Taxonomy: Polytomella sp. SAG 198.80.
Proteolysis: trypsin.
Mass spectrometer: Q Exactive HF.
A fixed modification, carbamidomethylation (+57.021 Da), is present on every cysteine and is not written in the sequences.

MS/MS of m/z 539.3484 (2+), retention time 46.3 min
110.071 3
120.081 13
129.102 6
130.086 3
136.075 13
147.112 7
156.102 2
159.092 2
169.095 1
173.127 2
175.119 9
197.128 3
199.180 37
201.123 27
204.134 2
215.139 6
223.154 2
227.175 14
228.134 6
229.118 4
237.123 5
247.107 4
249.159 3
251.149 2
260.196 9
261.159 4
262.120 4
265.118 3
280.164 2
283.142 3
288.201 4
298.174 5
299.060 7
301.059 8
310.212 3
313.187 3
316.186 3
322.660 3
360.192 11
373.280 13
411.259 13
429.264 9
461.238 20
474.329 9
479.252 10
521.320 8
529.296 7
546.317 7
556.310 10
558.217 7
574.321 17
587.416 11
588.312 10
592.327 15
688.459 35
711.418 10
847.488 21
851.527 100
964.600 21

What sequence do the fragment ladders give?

Precursor record: m/z 539.3484 | charge 2+ | neutral mass 1076.682 Da.

y series read C-terminus first; origin at water plus a proton (19.018):
y1 147.112: +128.094 = K
y2 260.196: +113.084 = L/I
y3 373.280: +113.084 = L/I
y4 474.329: +101.049 = T
y5 587.416: +113.087 = L/I
y6 688.459: +101.043 = T
y7 851.527: +163.068 = Y
y8 964.600: +113.073 = L/I
From the last y ion to the intact peptide (MH+): 113.09 = L/I

Peptide match LLYTLTLLK; calc. mass 1076.685 Da. These steps cannot tell L from I.

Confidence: very high
Matched peaks:
  129.102 y(1)-18
  130.086 y(1)-17
  136.075 Y immonium
  147.112 y(1)
  197.128 int TL-18
  199.180 a(2)
  215.139 int TL
  227.175 b(2)
  237.123 int YT-28
  247.107 int YT-18
  260.196 y(2)
  265.118 int YT
  298.174 int TLT-18
  316.186 int TLT
  373.280 y(3)
  474.329 y(4)
  479.252 int YTLT
  587.416 y(5)
  688.459 y(6)
  851.527 y(7)
  964.600 y(8)